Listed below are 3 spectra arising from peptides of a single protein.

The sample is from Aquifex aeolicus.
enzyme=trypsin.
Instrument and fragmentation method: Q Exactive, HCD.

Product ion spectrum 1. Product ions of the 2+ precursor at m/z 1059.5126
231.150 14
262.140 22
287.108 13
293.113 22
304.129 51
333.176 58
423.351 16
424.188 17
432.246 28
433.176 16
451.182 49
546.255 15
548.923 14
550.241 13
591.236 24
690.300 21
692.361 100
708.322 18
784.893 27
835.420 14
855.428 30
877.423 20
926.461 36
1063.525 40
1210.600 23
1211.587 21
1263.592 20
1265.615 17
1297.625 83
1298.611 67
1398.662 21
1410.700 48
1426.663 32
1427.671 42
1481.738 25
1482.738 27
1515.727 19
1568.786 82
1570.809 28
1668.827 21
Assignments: 262.140 -> y2, 293.113 -> internal YE, 304.129 -> b3-H2O, 333.176 -> y3, 424.188 -> internal YPY, 432.246 -> y4, 433.176 -> b4-H2O, 451.182 -> b4, 546.255 -> internal PYVAD, 550.241 -> b5, 690.300 -> b7-H2O, 692.361 -> y6, 708.322 -> b7, 784.893 -> y14²⁺, 855.428 -> y7, 926.461 -> y8, 1063.525 -> y9, 1210.600 -> y10, 1263.592 -> b12, 1297.625 -> y11, 1398.662 -> a13, 1410.700 -> y12, 1426.663 -> b13, 1427.671 -> b13 iso1, 1481.738 -> y13, 1482.738 -> y13 iso1, 1568.786 -> y14
Call: GTYEVSAISFHAYPYVADK [0.99]

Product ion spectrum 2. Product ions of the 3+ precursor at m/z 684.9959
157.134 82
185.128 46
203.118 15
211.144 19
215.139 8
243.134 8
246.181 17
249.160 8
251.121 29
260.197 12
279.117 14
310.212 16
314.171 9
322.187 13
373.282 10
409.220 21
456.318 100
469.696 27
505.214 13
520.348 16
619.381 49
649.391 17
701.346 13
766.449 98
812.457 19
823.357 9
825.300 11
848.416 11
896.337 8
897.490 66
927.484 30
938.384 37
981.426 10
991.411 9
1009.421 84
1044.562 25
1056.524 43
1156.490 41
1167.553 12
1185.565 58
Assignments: 157.134 -> a2, 185.128 -> b2, 211.144 -> internal PL, 246.181 -> y2, 251.121 -> internal FM-CO, 279.117 -> internal FM, 310.212 -> internal PLV, 322.187 -> b3, 409.220 -> b4, 456.318 -> y4, 469.696 -> b9²⁺, 505.214 -> b10²⁺, 619.381 -> y5, 766.449 -> y6, 823.357 -> b8, 897.490 -> y7, 938.384 -> b9, 981.426 -> a10, 991.411 -> b10-H2O, 1009.421 -> b10, 1044.562 -> y8, 1156.490 -> b11
Call: IAHSPDSDDAFMFYPLVK [0.99]
Probable second peptide in the scan: ALEEDYEFLLK (2+), giving 260.197 -> y2, 314.171 -> b3, 373.282 -> y3, 520.348 -> y4, 649.391 -> y5, 812.457 -> y6, 927.484 -> y7, 1056.524 -> y8, 1185.565 -> y9

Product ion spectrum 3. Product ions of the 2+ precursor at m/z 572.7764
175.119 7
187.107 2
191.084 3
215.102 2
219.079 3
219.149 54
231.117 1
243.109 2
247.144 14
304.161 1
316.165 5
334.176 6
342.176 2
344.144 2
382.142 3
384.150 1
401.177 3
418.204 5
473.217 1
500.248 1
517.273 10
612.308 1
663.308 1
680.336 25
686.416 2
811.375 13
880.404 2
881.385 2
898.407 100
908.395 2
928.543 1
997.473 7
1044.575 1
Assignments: 175.119 -> y1, 187.107 -> internal VS, 191.084 -> internal SM-CO, 219.079 -> internal SM, 219.149 -> a2, 247.144 -> b2, 304.161 -> y2, 316.165 -> b3-H2O, 334.176 -> b3, 382.142 -> internal SMY, 401.177 -> y3-NH3, 418.204 -> y3, 500.248 -> y4-NH3, 517.273 -> y4, 663.308 -> y5-NH3, 680.336 -> y5, 811.375 -> y6, 880.404 -> y7-H2O, 881.385 -> y7-NH3, 898.407 -> y7, 997.473 -> y8
Call: FVSMYVNER [0.99]

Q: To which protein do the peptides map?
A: 1,4-dihydroxy-6-naphtoate synthase (mqnD, O66654).

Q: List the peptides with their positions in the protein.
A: IAHSPDSDDAFMFYPLVK (5-22), GTYEVSAISFHAYPYVADK (49-67), FVSMYVNER (232-240).

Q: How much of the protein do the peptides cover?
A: covered=46; length=279 residues; coverage=16%